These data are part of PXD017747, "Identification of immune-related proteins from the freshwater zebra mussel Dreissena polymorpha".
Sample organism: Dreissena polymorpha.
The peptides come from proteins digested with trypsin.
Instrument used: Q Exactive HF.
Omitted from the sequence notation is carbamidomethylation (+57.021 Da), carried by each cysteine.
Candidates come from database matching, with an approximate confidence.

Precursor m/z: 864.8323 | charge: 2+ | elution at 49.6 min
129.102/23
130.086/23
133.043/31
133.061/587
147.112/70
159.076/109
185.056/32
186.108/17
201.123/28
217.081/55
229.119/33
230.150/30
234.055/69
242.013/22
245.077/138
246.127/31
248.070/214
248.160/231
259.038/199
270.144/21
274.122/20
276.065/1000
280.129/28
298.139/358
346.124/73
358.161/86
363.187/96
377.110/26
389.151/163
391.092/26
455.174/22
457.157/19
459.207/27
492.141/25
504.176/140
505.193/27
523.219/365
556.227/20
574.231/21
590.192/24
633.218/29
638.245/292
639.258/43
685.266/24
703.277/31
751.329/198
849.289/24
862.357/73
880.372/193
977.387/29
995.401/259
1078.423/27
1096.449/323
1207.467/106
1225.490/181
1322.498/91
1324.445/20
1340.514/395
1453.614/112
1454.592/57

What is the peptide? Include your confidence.
DCLDETDELDCDTK
Reliability: 99%

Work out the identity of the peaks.
276.065 b2, 1340.514 y11, 523.219 y4, 1096.449 y9, 638.245 y5, 995.401 y8, 248.160 y2, 248.070 a2, 751.329 y6, 880.372 y7, 1225.490 y10, 389.151 b3, 504.176 b4, 245.077 int. DE, 1207.467 y10-H2O, 363.187 y3, 1322.498 y11-H2O, 358.161 int. LDE, 862.357 y7-H2O, 346.124 int. DET, 147.112 y1, 217.081 int. TD, 229.119 int. LD, 246.127 int. CL-CO, 133.043 imm. C(cam), 230.150 y2-H2O, 977.387 y8-H2O, 633.218 b5, 201.123 int. LD-CO, 459.207 int. LDET, 377.110 int. CDT, 391.092 int. DCD, 492.141 int. DCDT, 849.289 b7, 130.086 y1-NH3, 129.102 y1-H2O, 274.122 int. CL

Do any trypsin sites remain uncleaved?
None.

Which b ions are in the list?
b2, b3, b4, b5 and b7.